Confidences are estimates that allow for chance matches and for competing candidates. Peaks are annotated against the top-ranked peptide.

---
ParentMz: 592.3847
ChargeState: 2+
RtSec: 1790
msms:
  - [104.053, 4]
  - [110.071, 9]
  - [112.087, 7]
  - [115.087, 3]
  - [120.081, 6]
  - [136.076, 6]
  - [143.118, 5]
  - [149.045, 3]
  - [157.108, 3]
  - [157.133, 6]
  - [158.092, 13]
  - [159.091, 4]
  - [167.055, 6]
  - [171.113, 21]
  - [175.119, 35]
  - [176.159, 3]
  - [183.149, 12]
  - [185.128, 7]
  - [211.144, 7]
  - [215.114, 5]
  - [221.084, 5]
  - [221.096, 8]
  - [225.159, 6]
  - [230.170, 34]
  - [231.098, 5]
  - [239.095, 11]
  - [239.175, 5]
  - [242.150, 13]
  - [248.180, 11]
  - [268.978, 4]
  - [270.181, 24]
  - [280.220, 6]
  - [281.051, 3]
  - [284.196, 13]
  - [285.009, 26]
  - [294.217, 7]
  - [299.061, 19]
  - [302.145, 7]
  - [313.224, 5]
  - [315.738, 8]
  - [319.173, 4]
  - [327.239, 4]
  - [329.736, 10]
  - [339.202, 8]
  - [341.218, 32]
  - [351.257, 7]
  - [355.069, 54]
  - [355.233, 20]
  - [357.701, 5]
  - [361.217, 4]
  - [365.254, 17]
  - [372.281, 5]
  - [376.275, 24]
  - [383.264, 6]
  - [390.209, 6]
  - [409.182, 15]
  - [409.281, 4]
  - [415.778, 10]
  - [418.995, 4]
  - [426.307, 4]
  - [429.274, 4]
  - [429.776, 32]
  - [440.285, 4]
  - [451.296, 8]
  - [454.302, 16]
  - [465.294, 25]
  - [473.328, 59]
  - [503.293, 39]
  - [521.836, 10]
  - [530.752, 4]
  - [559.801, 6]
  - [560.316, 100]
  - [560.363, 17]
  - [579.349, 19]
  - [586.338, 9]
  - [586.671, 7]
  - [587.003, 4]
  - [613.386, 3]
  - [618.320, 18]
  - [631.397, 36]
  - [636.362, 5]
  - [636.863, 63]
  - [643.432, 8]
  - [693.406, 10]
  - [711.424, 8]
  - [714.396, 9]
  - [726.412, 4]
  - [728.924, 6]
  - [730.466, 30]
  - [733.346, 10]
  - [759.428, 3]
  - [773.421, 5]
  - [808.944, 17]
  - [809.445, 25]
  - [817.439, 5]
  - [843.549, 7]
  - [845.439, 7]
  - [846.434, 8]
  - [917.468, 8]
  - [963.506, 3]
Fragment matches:
376.275	y1 +K[TMT6plex]
473.328	y2 +P
560.363	y3 +S
631.397	y4 +A
730.466	y5 +V
843.549	y6 +I
171.113	b2 +VA
270.181	b3 +V
341.218	b4 +A
454.302	b5 +I
613.386	y4-H2O
143.118	a2
313.224	a4
426.307	a5
242.150	int. AVA
284.196	int. VAI
355.233	int. AVAI
383.264	int. VAIV
230.170	cleaved tag
Plausible peptides:
- VAVAIVASPK[TMT6plex] (confidence 0.99)
PTMs: a TMT 6/10/11-plex tag on K10
Theoretical neutral mass: 1182.7539 Da
Error: +0.8 ppm
Cleavages seen: 8 of 9
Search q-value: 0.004
Stretches of unproven order: V1-A2

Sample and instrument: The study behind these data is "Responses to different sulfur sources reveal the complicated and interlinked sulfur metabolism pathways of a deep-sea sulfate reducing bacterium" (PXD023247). Sample organism: Oceanidesulfovibrio marinus. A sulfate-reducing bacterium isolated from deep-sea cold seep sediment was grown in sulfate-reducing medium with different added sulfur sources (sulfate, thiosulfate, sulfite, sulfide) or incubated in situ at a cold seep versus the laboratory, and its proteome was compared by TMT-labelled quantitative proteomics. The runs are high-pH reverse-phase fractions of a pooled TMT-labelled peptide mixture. Sample conditions: run type: fraction series; strain: CS1; material: cells. Peptides were produced with trypsin as the protease. The peptide ions were fragmented by HCD; the mass spectrometer was Q Exactive Plus.